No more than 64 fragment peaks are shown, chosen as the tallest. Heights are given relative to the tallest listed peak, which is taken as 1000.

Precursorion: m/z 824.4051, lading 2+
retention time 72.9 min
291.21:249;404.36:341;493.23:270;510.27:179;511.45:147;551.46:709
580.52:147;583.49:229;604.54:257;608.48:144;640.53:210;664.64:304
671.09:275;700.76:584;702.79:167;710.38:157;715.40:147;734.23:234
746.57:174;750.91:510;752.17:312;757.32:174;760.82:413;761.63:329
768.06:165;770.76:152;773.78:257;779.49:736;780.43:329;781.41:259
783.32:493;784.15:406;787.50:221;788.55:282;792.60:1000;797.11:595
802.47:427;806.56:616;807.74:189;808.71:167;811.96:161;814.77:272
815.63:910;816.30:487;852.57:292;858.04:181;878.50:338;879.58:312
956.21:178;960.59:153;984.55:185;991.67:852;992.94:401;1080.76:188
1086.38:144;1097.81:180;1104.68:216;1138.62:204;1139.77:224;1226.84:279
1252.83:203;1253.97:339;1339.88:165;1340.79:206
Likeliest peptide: FTM(+15.99)NM(+15.99)LVDIFLGSK - firm, 99%
PTMs: oxidation on M3 and oxidation on M5
Calculated monoisotopic mass: 1646.8048 Da
Share of listed intensity explained: 38%
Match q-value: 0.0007
Protein's organism: Homo sapiens
Neutral mass: 1646.796 Da
Ions assigned:
291.21:249 = y3;404.36:341 = y4;493.23:270 = b4-NH3;510.27:179 = b4;511.45:147 = unknown;551.46:709 = y5
580.52:147 = unknown;583.49:229 = unknown;604.54:257 = unknown;608.48:144 = unknown;640.53:210 = unknown;664.64:304 = y6
671.09:275 = unknown;700.76:584 = y12²⁺;702.79:167 = unknown;710.38:157 = unknown;715.40:147 = unknown;734.23:234 = unknown
746.57:174 = unknown;750.91:510 = y13²⁺;752.17:312 = unknown;757.32:174 = unknown;760.82:413 = unknown;761.63:329 = unknown
768.06:165 = unknown;770.76:152 = unknown;773.78:257 = unknown;779.49:736 = y7;780.43:329 = y7 13C;781.41:259 = unknown
783.32:493 = unknown;784.15:406 = unknown;787.50:221 = unknown;788.55:282 = unknown;792.60:1000 = unknown;797.11:595 = unknown
802.47:427 = unknown;806.56:616 = unknown;807.74:189 = unknown;808.71:167 = unknown;811.96:161 = unknown;814.77:272 = unknown
815.63:910 = prec-H2O²⁺;816.30:487 = prec-NH3²⁺;852.57:292 = unknown;858.04:181 = unknown;878.50:338 = y8;879.58:312 = unknown
956.21:178 = unknown;960.59:153 = unknown;984.55:185 = b8;991.67:852 = y9;992.94:401 = unknown;1080.76:188 = unknown
1086.38:144 = unknown;1097.81:180 = unknown;1104.68:216 = unknown;1138.62:204 = y10;1139.77:224 = unknown;1226.84:279 = unknown
1252.83:203 = y11;1253.97:339 = unknown;1339.88:165 = unknown;1340.79:206 = b11-NH3

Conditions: Organism: Homo sapiens. The proteins had been digested by trypsin. Acquired on LTQ Orbitrap Velos with CID. MS2 resolution: low (0.5 m/z tolerance).